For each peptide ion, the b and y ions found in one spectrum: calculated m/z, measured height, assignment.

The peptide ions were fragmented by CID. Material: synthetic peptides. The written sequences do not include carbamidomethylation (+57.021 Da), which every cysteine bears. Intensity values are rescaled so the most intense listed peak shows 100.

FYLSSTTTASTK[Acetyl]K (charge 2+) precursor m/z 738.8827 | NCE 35
311.139 41 b_2
317.218 8 y_2
418.266 19 y_3
424.223 23 b_3
505.298 52 y_4
511.255 15 b_4
576.335 27 y_5
583.817 33 y_11^2
598.287 6 b_5
665.348 7 y_12^2
677.383 33 y_6
699.335 7 b_6
778.430 39 y_7
800.383 5 b_7
879.478 40 y_8
901.430 5 b_8
966.510 53 y_9
972.467 14 b_9
1053.542 100 y_10
1059.499 9 b_10
1160.547 1 b_11
1166.626 66 y_11
1329.690 1 y_12
1330.652 6 b_12

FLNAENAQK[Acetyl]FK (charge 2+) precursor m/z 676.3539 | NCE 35
261.160 22 b_2
294.181 32 y_2
375.203 28 b_3
446.240 26 b_4
453.738 1 y_7^2
464.287 56 y_3
489.256 3 y_8^2
546.278 69 y_9^2
575.282 33 b_5
592.345 55 y_4
603.301 14 b_10^2
663.382 40 y_5
689.325 6 b_6
760.362 19 b_7
777.425 100 y_6
888.421 19 b_8
906.468 97 y_7
977.505 66 y_8
1058.526 25 b_9
1091.548 98 y_9
1204.632 2 y_10
1205.595 30 b_10

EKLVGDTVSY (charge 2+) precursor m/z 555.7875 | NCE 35
182.081 73 y_1
258.145 11 b_2
269.113 100 y_2
368.182 8 y_3
371.229 16 b_3
372.200 3 b_7^2
421.735 3 b_8^2
465.251 18 b_9^2
469.229 31 y_4
470.297 66 b_4
527.319 8 b_5
584.256 5 y_5
641.278 86 y_6
642.346 47 b_6
740.346 31 y_7
743.393 5 b_7
842.462 58 b_8
853.430 16 y_8
929.494 42 b_9